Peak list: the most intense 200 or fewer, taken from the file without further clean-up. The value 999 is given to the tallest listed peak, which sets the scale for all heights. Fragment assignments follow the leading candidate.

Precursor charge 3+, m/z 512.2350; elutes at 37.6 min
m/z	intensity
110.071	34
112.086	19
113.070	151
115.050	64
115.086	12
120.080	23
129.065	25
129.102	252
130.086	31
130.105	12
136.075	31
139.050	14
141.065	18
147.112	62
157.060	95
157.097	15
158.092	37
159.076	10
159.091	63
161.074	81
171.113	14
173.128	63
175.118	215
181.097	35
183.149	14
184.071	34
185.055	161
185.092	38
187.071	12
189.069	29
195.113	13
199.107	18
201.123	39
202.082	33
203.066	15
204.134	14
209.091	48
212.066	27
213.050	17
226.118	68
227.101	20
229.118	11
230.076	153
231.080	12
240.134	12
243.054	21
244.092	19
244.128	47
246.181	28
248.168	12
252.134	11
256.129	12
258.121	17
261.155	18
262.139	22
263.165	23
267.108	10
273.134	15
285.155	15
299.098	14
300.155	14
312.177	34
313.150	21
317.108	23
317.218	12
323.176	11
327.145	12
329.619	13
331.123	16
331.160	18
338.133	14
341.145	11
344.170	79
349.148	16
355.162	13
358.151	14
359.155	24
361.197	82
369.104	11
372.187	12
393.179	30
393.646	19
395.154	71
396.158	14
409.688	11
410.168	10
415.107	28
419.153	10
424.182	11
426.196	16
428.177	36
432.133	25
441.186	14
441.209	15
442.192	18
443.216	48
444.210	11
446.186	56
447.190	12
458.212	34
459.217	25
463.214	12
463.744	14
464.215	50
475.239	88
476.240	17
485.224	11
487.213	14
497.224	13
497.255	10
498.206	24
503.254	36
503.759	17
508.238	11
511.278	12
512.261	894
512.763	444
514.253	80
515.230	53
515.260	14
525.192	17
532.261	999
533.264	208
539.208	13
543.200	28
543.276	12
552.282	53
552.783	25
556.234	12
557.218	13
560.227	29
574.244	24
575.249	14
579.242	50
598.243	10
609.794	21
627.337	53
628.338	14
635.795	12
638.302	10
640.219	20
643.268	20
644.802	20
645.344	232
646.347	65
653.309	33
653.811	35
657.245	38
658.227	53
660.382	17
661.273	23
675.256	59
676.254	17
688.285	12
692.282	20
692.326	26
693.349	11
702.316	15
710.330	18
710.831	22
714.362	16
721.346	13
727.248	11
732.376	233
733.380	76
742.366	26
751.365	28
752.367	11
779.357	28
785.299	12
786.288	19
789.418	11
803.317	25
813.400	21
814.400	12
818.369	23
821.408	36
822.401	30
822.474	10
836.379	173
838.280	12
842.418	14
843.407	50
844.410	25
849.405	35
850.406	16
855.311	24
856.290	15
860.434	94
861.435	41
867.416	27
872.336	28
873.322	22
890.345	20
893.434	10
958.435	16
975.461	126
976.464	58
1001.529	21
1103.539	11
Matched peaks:
  532.26 y4+
  732.38 y6+
  645.34 y5+
  175.12 y1+
  533.26 y4+ 13C
  185.06 int. N[+0.9840]S-H2O
  230.08 b2+
  975.46 y8+
  860.43 y7+
  475.24 y3+
  361.20 y2+
  514.25 y4-H2O+
  344.17 y2-NH3+
  733.38 y6+ 13C
  646.35 y5+ 13C
  173.13 int. SL-CO
  159.09 imm W
  675.26 b6+
  976.46 y8+ 13C
  446.19 int. N[+0.9840]SDK
  515.23 y4-NH3+
  552.28 y9++
  658.23 b6-NH3+
  579.24 b11-NH3++
  843.41 y7-NH3+
  244.13 int. DK
  861.44 y7+ 13C
  201.12 int. SL
  657.25 b6-H2O+
  158.09 y1-NH3+
  653.81 y11++ 13C
  458.21 y3-NH3+
  202.08 a2+
  653.31 y11++
  560.23 b5+
  543.20 b5-NH3+
  872.34 b8-H2O+
  415.11 b4-NH3+
  212.07 b2-H2O+
  432.13 b4+
  552.78 y9++ 13C
  844.41 y7-NH3+ 13C
  803.32 b7+
  459.22 int. KDQS
  359.16 int. DKD
  317.11 b3+
  873.32 b8-NH3+
  313.15 int. SDK-H2O
  609.79 y10++
  890.35 b8+
  644.80 y11-NH3++
  393.65 b7-NH3++
  112.09 imm R-NH3
  244.09 int. DQ
  786.29 b7-NH3+
  331.16 int. SDK
  213.05 b2-NH3+
  258.12 y4-NH3++
  676.25 b6+ 13C
  476.24 y3+ 13C
  331.12 int. DQS
  958.44 y8-NH3+
  714.36 y6-H2O+
  203.07 int. N[+0.9840]S
  702.32 y12-NH3++
  285.16 int. LGN
  515.26 y4-H2O+ 13C
  338.13 b6++
  358.15 int. GNW
  171.11 int. LG
  299.10 b3-H2O+
  487.21 int. DKDQ
  842.42 y7-H2O+
  329.62 b6-NH3++
  785.30 b7-H2O+
  372.19 int. KDQ
  543.28 y9-H2O++
  231.08 b2+ 13C
  447.19 int. N[+0.9840]SDK 13C
  323.18 y5++
  444.21 int. DQSL
Call: NN[+0.9840]SDKDQSLGNWR - 0.85; else N[+0.9840]NSDKDQSLGNWR - 0.15
PTMs: deamidation on N2; Elemental formula: C62H95N21O25; Theoretical neutral mass: 1533.6808 Da; Explained intensity: 51%; Backbone bonds with an ion: 11 of 12; Protein match: Lamin-B2 (LMNB2, Q03252); Position in protein: 490-502; Neutral mass: 1533.683 Da

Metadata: The biological material was derived from Homo sapiens. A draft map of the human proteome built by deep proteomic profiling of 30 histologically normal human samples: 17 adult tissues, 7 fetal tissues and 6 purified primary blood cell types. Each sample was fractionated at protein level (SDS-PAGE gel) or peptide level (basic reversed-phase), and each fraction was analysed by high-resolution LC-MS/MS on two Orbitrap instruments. Conditions of this sample: clinical group: histologically normal; time: adult; material: CD8+ T cells; extract: basic reversed-phase peptide fractionation; method: basic reversed-phase fractionation, LTQ Orbitrap Elite; fraction: 24. The digest was prepared with trypsin. The method of fragmentation was HCD.